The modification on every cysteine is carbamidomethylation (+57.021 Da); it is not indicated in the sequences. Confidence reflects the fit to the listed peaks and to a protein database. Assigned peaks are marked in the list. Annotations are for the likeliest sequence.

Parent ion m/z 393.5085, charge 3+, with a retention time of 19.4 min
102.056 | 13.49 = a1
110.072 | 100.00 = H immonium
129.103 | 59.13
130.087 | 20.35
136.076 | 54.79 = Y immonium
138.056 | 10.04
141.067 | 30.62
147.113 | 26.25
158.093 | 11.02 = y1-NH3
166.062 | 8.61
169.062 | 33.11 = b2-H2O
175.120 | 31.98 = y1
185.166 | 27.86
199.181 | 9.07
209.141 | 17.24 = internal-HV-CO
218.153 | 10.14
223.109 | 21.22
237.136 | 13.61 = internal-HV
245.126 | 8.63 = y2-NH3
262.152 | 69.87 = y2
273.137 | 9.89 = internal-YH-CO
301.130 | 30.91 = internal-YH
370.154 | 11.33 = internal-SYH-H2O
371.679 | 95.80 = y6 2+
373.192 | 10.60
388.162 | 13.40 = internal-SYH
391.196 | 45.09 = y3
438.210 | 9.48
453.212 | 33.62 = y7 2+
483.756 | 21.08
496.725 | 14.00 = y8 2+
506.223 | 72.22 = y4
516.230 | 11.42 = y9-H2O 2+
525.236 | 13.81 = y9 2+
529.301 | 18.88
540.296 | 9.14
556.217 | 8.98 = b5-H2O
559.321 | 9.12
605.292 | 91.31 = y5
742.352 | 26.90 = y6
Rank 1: EGSYHVDESR (high, 99%)
Modified residues: none
Calculated mass: 1177.5000 Da
Precursor mass error: +3.1 ppm
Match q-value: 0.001

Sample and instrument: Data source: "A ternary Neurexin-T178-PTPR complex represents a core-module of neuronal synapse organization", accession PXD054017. Organisms in this study: Mus musculus and Rattus norvegicus. The digest was prepared with trypsin. Ion dissociation was performed by HCD.